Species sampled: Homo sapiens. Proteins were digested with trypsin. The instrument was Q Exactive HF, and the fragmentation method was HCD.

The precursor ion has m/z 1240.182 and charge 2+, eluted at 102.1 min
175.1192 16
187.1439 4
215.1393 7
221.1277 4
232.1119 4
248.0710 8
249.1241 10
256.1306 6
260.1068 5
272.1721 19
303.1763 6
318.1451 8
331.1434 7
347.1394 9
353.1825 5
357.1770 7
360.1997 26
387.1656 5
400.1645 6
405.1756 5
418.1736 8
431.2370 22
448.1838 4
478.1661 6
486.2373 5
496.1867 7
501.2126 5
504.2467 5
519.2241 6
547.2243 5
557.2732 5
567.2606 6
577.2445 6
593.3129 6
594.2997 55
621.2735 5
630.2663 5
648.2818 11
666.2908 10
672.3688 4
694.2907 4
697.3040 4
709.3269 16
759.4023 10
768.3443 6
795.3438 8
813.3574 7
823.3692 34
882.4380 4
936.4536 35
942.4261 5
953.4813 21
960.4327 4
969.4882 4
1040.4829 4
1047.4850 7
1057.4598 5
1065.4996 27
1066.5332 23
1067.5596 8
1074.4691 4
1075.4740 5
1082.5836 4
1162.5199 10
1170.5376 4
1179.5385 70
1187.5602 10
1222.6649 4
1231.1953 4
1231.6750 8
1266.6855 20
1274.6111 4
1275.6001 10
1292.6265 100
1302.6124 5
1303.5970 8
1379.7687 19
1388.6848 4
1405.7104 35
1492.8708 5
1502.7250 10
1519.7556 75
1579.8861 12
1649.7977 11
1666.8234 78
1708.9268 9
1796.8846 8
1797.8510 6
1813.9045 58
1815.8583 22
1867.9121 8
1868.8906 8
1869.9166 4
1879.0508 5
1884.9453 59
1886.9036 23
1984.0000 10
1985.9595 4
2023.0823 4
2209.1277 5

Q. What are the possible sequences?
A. TLLEGSGLESIISIIH(cam)SSLAEPR
P(correct): 90%

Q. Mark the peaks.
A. 175.1192 is y1, 272.1721 is y2, 672.3688 is y6, 759.4023 is y7, 953.4813 is y8, 1266.6855 is y11, 1379.7687 is y12, 1579.8861 is y14, 1708.9268 is y15, 2023.0823 is y19, 215.1393 is b2, 936.4536 is y8-17, 1067.5596 is y20-18^2+, 969.4882 is b10-18, 1082.5836 is b11-18, 187.1439 is a2

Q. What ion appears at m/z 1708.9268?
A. The m/z 1708.9268 peak is y15, meaning the last 15 residues (ESIISIIHSSLAEPR), charge 1+.

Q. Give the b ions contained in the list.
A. b2.

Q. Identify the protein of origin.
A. Fatty acid synthase (FASN, P49327), residues 2483 to 2505.